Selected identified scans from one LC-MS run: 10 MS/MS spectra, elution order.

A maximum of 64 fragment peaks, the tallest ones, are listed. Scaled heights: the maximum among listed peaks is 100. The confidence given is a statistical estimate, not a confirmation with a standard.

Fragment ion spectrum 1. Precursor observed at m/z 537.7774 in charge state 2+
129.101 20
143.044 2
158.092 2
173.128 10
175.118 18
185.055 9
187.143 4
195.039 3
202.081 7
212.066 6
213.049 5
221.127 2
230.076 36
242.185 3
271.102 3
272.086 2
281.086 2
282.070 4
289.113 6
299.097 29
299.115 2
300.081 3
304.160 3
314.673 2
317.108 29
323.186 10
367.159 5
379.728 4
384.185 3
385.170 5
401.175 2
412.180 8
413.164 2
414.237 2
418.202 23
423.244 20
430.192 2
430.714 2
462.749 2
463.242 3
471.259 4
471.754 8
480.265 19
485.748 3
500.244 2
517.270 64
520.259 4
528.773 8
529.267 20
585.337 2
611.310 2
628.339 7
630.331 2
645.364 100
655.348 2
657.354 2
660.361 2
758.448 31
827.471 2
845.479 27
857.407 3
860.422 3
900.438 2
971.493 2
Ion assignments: 175.118 [y(1)+ +R], 304.160 [y(2)+ +E], 418.202 [y(3)+ +N], 517.270 [y(4)+ +V], 645.364 [y(5)+ +K], 323.186 [y(5)++], 758.448 [y(6)+ +I], 379.728 [y(6)++], 845.479 [y(7)+ +S], 423.244 [y(7)++], 480.265 [y(8)++ +N], 230.076 [b(2)+ +DN], 317.108 [b(3)+ +S], 430.192 [b(4)+ +I], 657.354 [b(6)+ +KV], 900.438 [b(8)+ +NE], 158.092 [y(1)-NH3+], 401.175 [y(3)-NH3+], 500.244 [y(4)-NH3+], 628.339 [y(5)-NH3+], 314.673 [y(5)-NH3++], 827.471 [y(7)-H2O+], 414.237 [y(7)-H2O++], 471.259 [y(8)-H2O++], 471.754 [y(8)-NH3++], 212.066 [b(2)-H2O+], 213.049 [b(2)-NH3+], 299.097 [b(3)-H2O+], 300.081 [b(3)-NH3+], 412.180 [b(4)-H2O+], 413.164 [b(4)-NH3+], 202.081 [a(2)+], 289.113 [a(3)+], 528.773 [prec-H2O++], 529.267 [prec-NH3++], 242.185 [internal-IK]
Putative peptide: DNSIKVNER (0.99)

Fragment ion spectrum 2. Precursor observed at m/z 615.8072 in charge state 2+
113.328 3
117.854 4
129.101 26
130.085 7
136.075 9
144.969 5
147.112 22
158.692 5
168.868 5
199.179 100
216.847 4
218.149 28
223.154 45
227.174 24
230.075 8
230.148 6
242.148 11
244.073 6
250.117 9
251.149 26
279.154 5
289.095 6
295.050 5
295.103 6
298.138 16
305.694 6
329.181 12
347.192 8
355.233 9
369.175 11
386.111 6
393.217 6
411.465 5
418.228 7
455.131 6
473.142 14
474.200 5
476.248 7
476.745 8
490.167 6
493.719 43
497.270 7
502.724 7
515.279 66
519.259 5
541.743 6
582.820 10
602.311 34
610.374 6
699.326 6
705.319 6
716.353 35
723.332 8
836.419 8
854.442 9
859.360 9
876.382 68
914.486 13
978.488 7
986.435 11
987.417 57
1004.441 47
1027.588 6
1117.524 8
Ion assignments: 147.112 [y(1)+ +K], 218.149 [y(2)+ +A], 347.192 [y(3)+ +E], 418.228 [y(4)+ +A], 515.279 [y(5)+ +P], 602.311 [y(6)+ +S], 716.353 [y(7)+ +N], 876.382 [y(8)+ +C(+57.02)], 1004.441 [y(9)+ +Q], 502.724 [y(9)++], 1117.524 [y(10)+ +I], 227.174 [b(2)+ +II], 355.233 [b(3)+ +Q], 129.101 [y(1)-H2O+], 130.085 [y(1)-NH3+], 329.181 [y(3)-H2O+], 497.270 [y(5)-H2O+], 699.326 [y(7)-NH3+], 859.360 [y(8)-NH3+], 986.435 [y(9)-H2O+], 987.417 [y(9)-NH3+], 493.719 [y(9)-H2O++], 199.179 [a(2)+], 242.148 [internal-IQ], 289.095 [internal-QC(+57.02)], 298.138 [internal-PAE], 369.175 [internal-PAEA], 490.167 [internal-QC(+57.02)NS]
Putative peptide: IIQC(+57.02)NSPAEAK (0.99)

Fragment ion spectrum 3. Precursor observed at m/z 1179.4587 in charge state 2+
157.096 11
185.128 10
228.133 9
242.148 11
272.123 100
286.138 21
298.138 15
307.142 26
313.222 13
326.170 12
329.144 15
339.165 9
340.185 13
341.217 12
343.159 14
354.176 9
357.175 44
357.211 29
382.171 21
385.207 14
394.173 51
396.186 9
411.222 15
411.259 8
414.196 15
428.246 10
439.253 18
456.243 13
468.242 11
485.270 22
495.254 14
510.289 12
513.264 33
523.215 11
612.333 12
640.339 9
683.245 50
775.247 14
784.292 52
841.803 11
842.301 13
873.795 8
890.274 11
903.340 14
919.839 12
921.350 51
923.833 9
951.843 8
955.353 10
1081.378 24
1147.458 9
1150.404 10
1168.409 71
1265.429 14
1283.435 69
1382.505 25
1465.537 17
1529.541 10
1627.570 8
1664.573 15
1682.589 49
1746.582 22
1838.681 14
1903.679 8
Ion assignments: 307.142 [y(2)+ +C(+57.02)K], 394.173 [y(3)+ +S], 523.215 [y(4)+ +E], 683.245 [y(5)+ +C(+57.02)], 784.292 [y(6)+ +T], 921.350 [y(7)+ +H], 1081.378 [y(8)+ +C(+57.02)], 1168.409 [y(9)+ +S], 1283.435 [y(10)+ +D], 1382.505 [y(11)+ +V], 1529.541 [y(12)+ +M(+15.99)], 1746.582 [y(14)+ +GC(+57.02)], 873.795 [y(14)++], 951.843 [y(16)++ +GV], 157.096 [b(2)+ +VG], 272.123 [b(3)+ +D], 385.207 [b(4)+ +L], 456.243 [b(5)+ +A], 513.264 [b(6)+ +G], 612.333 [b(7)+ +V], 903.340 [y(7)-H2O+], 1150.404 [y(9)-H2O+], 1265.429 [y(10)-H2O+], 1465.537 [y(12)-CH4SO+], 1682.589 [y(14)-CH4SO+], 841.803 [y(14)-CH4SO++], 1838.681 [y(16)-CH4SO+], 919.839 [y(16)-CH4SO++], 495.254 [b(6)-H2O+], 357.211 [a(4)+], 428.246 [a(5)+], 485.270 [a(6)+], 1147.458 [prec-CH4SO++], 185.128 [internal-LA], 228.133 [internal-AGV], 242.148 [internal-LAG], 286.138 [internal-GDL], 341.217 [internal-LAGV], 357.175 [internal-GDLA], 842.301 [y(14)-CH4SO++ isotope]
Putative peptide: VGDLAGVGC(+57.02)M(+15.99)VDSC(+57.02)HTC(+57.02)ESC(+57.02)K (0.99)

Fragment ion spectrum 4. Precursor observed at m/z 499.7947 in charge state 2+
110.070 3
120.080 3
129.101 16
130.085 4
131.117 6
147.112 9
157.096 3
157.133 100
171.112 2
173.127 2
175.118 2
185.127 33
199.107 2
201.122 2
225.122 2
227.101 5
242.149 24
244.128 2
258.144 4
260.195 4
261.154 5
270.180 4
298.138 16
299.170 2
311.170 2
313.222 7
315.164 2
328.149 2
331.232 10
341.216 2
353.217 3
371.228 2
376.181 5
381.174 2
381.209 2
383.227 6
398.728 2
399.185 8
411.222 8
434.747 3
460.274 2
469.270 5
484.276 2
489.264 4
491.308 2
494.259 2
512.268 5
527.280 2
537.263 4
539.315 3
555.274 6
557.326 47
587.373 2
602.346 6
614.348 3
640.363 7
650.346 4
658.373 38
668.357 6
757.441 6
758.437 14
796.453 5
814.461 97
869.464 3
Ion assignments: 147.112 [y(1)+ +K], 260.195 [y(2)+ +I], 331.232 [y(3)+ +A], 460.274 [y(4)+ +E], 557.326 [y(5)+ +P], 658.373 [y(6)+ +T], 757.441 [y(7)+ +V], 814.461 [y(8)+ +G], 185.127 [b(2)+ +AL], 242.149 [b(3)+ +G], 341.216 [b(4)+ +V], 539.315 [b(6)+ +TP], 668.357 [b(7)+ +E], 129.101 [y(1)-H2O+], 130.085 [y(1)-NH3+], 313.222 [y(3)-H2O+], 640.363 [y(6)-H2O+], 796.453 [y(8)-H2O+], 398.728 [y(8)-H2O++], 650.346 [b(7)-H2O+], 157.133 [a(2)+], 157.096 [internal-GV], 171.112 [internal-LG], 173.127 [internal-VT-CO], 199.107 [internal-TP], 201.122 [internal-VT], 227.101 [internal-PE], 258.144 [internal-GVT], 270.180 [internal-LGV], 298.138 [internal-PEA], 328.149 [internal-TPE], 371.228 [internal-LGVT], 399.185 [internal-TPEA], 411.222 [internal-PEAI]
Putative peptide: ALGVTPEAIK (0.99)
Likely interfering peptide: LQGVLLDNK, charge 2, m/z 500.29; its peaks: 261.154 [y(2)+], 299.170 [b(3)+], 376.181 [y(3)+], 489.264 [y(4)+], 602.346 [y(5)+], 758.437 [y(7)+]

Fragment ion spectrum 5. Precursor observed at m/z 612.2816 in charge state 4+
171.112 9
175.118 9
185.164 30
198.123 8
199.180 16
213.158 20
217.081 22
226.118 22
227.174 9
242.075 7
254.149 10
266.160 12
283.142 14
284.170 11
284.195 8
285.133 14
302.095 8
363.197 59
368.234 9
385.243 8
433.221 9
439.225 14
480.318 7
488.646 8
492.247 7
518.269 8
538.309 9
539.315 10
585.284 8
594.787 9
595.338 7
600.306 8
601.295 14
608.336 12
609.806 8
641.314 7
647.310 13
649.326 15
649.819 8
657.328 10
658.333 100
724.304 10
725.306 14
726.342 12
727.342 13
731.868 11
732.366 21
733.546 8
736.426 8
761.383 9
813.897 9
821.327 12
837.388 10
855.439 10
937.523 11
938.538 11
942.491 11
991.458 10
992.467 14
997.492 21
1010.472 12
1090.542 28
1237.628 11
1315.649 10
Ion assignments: 284.170 [y(2)+ +HK], 518.269 [y(4)+ +AY], 647.310 [y(5)+ +E], 1090.542 [y(9)+], 609.806 [y(10)++ +Q], 1315.649 [y(11)+ +P], 658.333 [y(11)++], 439.225 [y(11)+++], 731.868 [y(12)++ +F], 171.112 [b(2)+ +IG], 821.327 [b(8)+], 266.160 [y(2)-H2O+], 601.295 [y(10)-NH3++], 649.326 [y(11)-H2O++], 649.819 [y(11)-NH3++], 302.095 [internal-DGE]
Putative peptide: IGSDFDGEYFPQTDKVEAYHK (0.90)

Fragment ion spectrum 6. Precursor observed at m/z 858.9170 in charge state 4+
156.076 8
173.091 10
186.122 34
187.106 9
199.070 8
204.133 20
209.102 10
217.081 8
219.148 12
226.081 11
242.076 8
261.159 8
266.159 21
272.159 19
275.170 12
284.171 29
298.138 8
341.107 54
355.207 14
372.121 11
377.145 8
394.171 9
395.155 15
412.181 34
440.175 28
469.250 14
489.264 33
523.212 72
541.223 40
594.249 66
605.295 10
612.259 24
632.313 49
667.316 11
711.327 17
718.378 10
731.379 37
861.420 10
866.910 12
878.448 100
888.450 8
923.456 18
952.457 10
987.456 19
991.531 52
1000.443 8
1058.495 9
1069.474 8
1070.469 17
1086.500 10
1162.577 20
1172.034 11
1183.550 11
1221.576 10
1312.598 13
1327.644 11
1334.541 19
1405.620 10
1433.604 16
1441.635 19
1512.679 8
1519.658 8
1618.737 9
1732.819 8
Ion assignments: 284.171 [y(2)+ +HK], 355.207 [y(3)+ +A], 469.250 [y(4)+ +N], 632.313 [y(5)+ +Y], 731.379 [y(6)+ +V], 878.448 [y(7)+ +F], 991.531 [y(8)+ +I], 226.081 [b(2)+ +(-17.03)-QN], 341.107 [b(3)+ +D], 440.175 [b(4)+ +V], 541.223 [b(5)+ +T], 612.259 [b(6)+ +A], 711.327 [b(7)+ +V], 1172.034 [b(21)++], 1221.576 [b(22)++ +V], 266.159 [y(2)-H2O+], 861.420 [y(7)-NH3+], 523.212 [b(5)-H2O+], 594.249 [b(6)-H2O+], 412.181 [a(4)+], 173.091 [internal-TA], 186.122 [internal-GK], 209.102 [internal-AH], 261.159 [internal-IF], 272.159 [internal-VTA]
Putative peptide: (-17.03)-QNDVTAVLGKPDKNYKDEDDNVIFVYNAHK (0.90)

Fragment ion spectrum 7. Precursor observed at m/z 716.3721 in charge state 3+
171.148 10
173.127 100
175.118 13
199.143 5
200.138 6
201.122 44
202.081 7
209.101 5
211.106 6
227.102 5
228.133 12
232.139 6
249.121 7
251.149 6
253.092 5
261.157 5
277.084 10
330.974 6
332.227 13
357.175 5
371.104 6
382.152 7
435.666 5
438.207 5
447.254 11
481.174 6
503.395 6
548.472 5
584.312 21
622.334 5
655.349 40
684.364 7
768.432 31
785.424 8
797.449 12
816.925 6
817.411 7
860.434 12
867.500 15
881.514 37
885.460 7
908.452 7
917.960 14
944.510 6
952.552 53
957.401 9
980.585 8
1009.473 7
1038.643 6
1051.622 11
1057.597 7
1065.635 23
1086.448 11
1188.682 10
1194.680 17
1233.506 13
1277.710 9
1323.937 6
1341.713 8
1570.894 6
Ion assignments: 332.227 [y(3)+ +GKK], 447.254 [y(4)+ +D], 584.312 [y(5)+ +H], 655.349 [y(6)+ +A], 768.432 [y(7)+ +I], 881.514 [y(8)+ +I], 952.552 [y(9)+ +A], 1065.635 [y(10)+ +I], 1194.680 [y(11)+ +E], 1341.713 [y(12)+ +M(+15.99)], 816.925 [y(15)++ +SGF], 860.434 [y(16)++ +S], 201.122 [b(2)+ +SL], 908.452 [b(17)++], 1277.710 [y(12)-CH4SO+], 173.127 [a(2)+], 200.138 [internal-IN-CO], 202.081 [internal-NS], 209.101 [internal-AH], 228.133 [internal-IN], 253.092 [internal-HD], 277.084 [internal-M(+15.99)E], 438.207 [internal-HDGK], 481.174 [internal-GFM(+15.99)E]
Putative peptide: SLINSSGFM(+15.99)EIAIIAHDGKK (0.99)

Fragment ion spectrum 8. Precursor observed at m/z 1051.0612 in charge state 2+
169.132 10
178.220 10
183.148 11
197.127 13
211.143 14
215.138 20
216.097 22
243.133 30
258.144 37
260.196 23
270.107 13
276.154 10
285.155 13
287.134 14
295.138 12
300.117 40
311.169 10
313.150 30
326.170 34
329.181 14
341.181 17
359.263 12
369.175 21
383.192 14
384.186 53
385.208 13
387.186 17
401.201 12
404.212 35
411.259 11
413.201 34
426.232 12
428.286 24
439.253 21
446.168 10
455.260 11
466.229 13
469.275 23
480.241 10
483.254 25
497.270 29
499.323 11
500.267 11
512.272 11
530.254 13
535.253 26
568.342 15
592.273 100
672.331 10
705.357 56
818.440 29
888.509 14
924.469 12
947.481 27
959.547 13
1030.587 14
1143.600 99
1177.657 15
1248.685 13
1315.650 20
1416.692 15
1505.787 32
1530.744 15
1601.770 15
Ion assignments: 260.196 [y(2)+ +IK], 359.263 [y(3)+ +V], 888.509 [y(8)+], 959.547 [y(9)+ +A], 1030.587 [y(10)+ +A], 1177.657 [y(11)+ +F], 1248.685 [y(12)+ +A], 1505.787 [y(15)+ +GEA], 211.143 [b(2)+ +LP], 426.232 [b(4)+ +TN], 497.270 [b(5)+ +A], 924.469 [b(10)+], 480.241 [b(5)-NH3+], 183.148 [a(2)+], 469.275 [a(5)+]
Putative peptide: LPTNAVGEAAFAASNTNIVIK (0.99)
Likely interfering peptide: IETGVANTGDPVEIIGMGAEK, charge 2, m/z 1051.02; its peaks: 243.133 [b(2)+], 276.154 [y(2)+], 401.201 [b(4)+], 404.212 [y(4)+], 500.267 [b(5)+], 535.253 [y(5)+], 592.273 [y(6)+], 705.357 [y(7)+], 818.440 [y(8)+], 947.481 [y(9)+], 1143.600 [y(11)+], 1315.650 [y(13)+], 1416.692 [y(14)+], 1530.744 [y(15)+], 1601.770 [y(16)+]

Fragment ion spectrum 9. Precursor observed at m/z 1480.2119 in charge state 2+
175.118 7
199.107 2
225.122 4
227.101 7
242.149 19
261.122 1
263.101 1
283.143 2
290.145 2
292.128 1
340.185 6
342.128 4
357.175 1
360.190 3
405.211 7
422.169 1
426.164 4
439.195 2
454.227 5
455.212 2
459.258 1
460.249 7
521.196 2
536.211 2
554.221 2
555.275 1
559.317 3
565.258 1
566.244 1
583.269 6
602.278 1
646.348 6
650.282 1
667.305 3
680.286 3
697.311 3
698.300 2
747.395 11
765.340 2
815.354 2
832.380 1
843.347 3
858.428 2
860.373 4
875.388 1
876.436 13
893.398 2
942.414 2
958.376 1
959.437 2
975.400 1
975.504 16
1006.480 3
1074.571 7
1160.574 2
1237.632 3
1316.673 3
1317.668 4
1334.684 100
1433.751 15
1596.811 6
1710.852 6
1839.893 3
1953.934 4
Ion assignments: 175.118 [y(1)+ +R], 290.145 [y(2)+ +D], 460.249 [y(4)+ +GL], 559.317 [y(5)+ +V], 646.348 [y(6)+ +S], 747.395 [y(7)+ +T], 876.436 [y(8)+ +E], 975.504 [y(9)+ +V], 1074.571 [y(10)+ +V], 1237.632 [y(11)+ +Y], 1334.684 [y(12)+ +P], 1433.751 [y(13)+ +V], 1596.811 [y(14)+ +Y], 1710.852 [y(15)+ +N], 1839.893 [y(16)+ +E], 1953.934 [y(17)+ +N], 242.149 [b(2)+ +LQ], 405.211 [b(3)+ +Y], 667.305 [b(5)+ +FD], 893.398 [b(7)+ +PE], 1006.480 [b(8)+ +L], 858.428 [y(8)-H2O+], 1316.673 [y(12)-H2O+], 1317.668 [y(12)-NH3+], 225.122 [b(2)-NH3+], 650.282 [b(5)-NH3+], 875.388 [b(7)-H2O+], 199.107 [internal-PE-CO], 227.101 [internal-PE], 261.122 [internal-PY], 263.101 [internal-FD], 292.128 [internal-QY], 340.185 [internal-PEL], 342.128 [internal-DPE], 357.175 [internal-ELN], 360.190 [internal-YVP], 426.164 [internal-YFD], 439.195 [internal-QYF], 454.227 [internal-PELN], 455.212 [internal-DPEL], 459.258 [internal-VPYV], 521.196 [internal-NENY], 554.221 [internal-QYFD], 583.269 [internal-PELNE], 697.311 [internal-PELNEN]
Putative peptide: LQYFDPELNENYVPYVVETSVGLDR (0.99)

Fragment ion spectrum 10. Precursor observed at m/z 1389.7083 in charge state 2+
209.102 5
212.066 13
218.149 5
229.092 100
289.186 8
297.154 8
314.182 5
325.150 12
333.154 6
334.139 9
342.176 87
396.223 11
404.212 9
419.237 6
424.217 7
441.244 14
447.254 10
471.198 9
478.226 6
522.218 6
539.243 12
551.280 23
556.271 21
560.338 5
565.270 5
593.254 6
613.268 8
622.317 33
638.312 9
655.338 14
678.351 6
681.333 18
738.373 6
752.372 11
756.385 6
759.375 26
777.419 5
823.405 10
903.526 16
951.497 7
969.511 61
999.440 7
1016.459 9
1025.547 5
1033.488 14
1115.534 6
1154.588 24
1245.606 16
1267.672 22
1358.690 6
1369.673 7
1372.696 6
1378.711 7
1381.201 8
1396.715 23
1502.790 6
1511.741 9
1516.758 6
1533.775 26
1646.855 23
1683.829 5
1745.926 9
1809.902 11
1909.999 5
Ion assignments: 218.149 [y(2)+ +AK], 289.186 [y(3)+ +A], 404.212 [y(4)+ +D], 551.280 [y(5)+ +F], 622.317 [y(6)+ +A], 759.375 [y(7)+ +H], 969.511 [y(9)+ +PL], 1154.588 [y(11)+ +GQ], 1267.672 [y(12)+ +L], 1396.715 [y(13)+ +E], 1533.775 [y(14)+ +H], 1646.855 [y(15)+ +L], 1745.926 [y(16)+ +V], 229.092 [b(2)+ +NN], 342.176 [b(3)+ +I], 441.244 [b(4)+ +V], 556.271 [b(5)+ +D], 655.338 [b(6)+ +V], 756.385 [b(7)+ +T], 1033.488 [b(9)+ +NY], 1511.741 [b(13)+], 1809.902 [b(16)+ +LGQ], 951.497 [y(9)-H2O+], 1378.711 [y(13)-H2O+], 1516.758 [y(14)-NH3+], 212.066 [b(2)-NH3+], 325.150 [b(3)-NH3+], 424.217 [b(4)-NH3+], 539.243 [b(5)-NH3+], 638.312 [b(6)-NH3+], 738.373 [b(7)-H2O+], 1016.459 [b(9)-NH3+], 1115.534 [b(10)-NH3+], 314.182 [a(3)+], 1381.201 [prec-NH3++], 209.102 [internal-HA], 334.139 [internal-AFD], 396.223 [internal-LGQP], 419.237 [internal-PLHA], 471.198 [internal-HAFD], 478.226 [internal-VTNY], 681.333 [internal-PLHAFD]
Putative peptide: NNIVDVTNYVLHELGQPLHAFDAAK (0.99)

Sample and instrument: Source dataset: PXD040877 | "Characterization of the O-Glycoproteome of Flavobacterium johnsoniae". The specimen is from Flavobacterium johnsoniae UW101. Cells fractionated into membrane, soluble and culture fluid; SDS-PAGE, 12 gel bands excised, in-gel trypsin digestion; label-free LC-MS/MS on Orbitrap Fusion Lumos. The protein sample was treated with trypsin for digestion. Spectra from Orbitrap Fusion Lumos.